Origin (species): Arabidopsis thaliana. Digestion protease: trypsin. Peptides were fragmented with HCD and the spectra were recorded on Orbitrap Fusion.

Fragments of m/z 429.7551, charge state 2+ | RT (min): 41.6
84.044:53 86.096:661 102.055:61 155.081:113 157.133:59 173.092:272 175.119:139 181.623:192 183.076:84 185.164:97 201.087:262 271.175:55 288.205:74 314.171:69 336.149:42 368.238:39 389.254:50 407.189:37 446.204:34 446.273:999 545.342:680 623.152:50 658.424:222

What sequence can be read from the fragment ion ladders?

Converting the precursor at m/z 429.7551 (2+) to neutral mass gives 857.496 Da.

y-ion ladder, read starting at the C-terminus, from H2O plus a proton (19.018):
y1 175.119: +156.101 = R
y2 288.205: +113.086 = L/I
y3 389.254: +101.049 = T
y4 446.273: +57.019 = G
y5 545.342: +99.069 = V
y6 658.424: +113.082 = L/I
Difference between MH+ and the last y ion: 200.08 = a gap consistent with A + E, or C + P

b ions: N-terminus first, starting mass one proton (1.007):
b2 201.087: +200.080 = a gap consistent with A + E, or C + P
b3 314.171: +113.084 = L/I

Combined: <gap 200.080>LVGTLR. These steps give only the mass of each gap. Any L could be I.

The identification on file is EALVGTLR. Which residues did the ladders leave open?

The gap of 200.080 is EA, calculated 200.080.
Calculated mass 857.497 Da; observed 857.496 Da.

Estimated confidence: 85%
Alternative assignments: EALSGLLR, 10%
Fragment matches (top candidate):
84.044: immonium E-H2O
86.096: immonium L/I
102.055: a1
173.092: a2
175.119: y1
183.076: b2-H2O
201.087: b2
271.175: y2-NH3
288.205: y2
314.171: b3
389.254: y3
446.273: y4
545.342: y5
658.424: y6